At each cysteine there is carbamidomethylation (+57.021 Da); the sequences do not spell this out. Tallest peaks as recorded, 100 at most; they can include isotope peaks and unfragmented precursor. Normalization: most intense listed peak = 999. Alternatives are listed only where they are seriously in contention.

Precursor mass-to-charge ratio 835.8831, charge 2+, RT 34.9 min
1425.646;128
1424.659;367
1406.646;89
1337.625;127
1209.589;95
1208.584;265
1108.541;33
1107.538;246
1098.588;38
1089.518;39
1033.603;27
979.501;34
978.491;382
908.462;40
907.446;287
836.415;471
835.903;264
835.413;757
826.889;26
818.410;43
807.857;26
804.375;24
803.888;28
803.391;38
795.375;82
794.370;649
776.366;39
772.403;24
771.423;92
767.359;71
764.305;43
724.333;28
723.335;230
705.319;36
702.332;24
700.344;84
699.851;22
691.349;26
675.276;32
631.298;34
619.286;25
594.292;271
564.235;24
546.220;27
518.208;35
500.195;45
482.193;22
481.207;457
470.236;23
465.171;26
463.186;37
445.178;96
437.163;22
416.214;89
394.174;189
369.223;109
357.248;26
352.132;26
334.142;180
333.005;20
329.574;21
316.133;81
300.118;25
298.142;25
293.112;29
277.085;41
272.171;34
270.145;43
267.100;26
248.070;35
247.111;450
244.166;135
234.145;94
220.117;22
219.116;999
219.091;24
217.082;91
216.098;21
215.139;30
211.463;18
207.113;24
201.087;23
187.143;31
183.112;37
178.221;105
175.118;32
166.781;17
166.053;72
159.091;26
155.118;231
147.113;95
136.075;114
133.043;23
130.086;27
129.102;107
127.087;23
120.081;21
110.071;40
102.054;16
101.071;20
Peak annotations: 147.113: y1, 234.145: y2, 394.174: y3, 481.207: y4, 594.292: y5, 723.335: y6, 794.370: y7, 907.446: y8, 978.491: y9, 1107.538: y10, 1208.584: y11, 1337.625: y12, 1424.659: y13, 247.111: b2, 334.142: b3, 463.186: b4, 564.235: b5, 764.305: b7, 129.102: y1-H2O, 130.086: y1-NH3, 705.319: y6-H2O, 776.366: y7-H2O, 1089.518: y10-H2O, 1406.646: y13-H2O, 183.112: b2-CH4SO, 270.145: b3-CH4SO, 316.133: b3-H2O, 445.178: b4-H2O, 546.220: b5-H2O, 219.116: a2, 803.888: precursor-CH4SO++, 826.889: precursor-H2O++, 201.087: EA internal, 217.082: SE internal, 248.070: SC internal, 102.054: immonium E, 133.043: immonium C(cam), 220.117: a2 isotope, 724.333: y6 isotope, 795.375: y7 isotope, 908.462: y8 isotope, 979.501: y9 isotope, 1108.541: y10 isotope, 1209.589: y11 isotope, 1425.646: y13 isotope
Proposed peptide: M(ox)VSETEAIAELSCSK
Posterior probability: 99%
PTMs: oxidation on M1
Chemical formula: C67H115N17O28S2
Mass error: -1.3 ppm
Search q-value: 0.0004
Precursor neutral mass: 1669.752 Da
Specificity: one end was not made by the enzyme
Order not shown by the fragments: M1-V2

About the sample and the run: Sample details: run type: standard; material: synthetic tryptic peptide pool. Peptides were fragmented with HCD and the spectra were recorded on Orbitrap Fusion ETD. Sample: chemically synthesised peptides.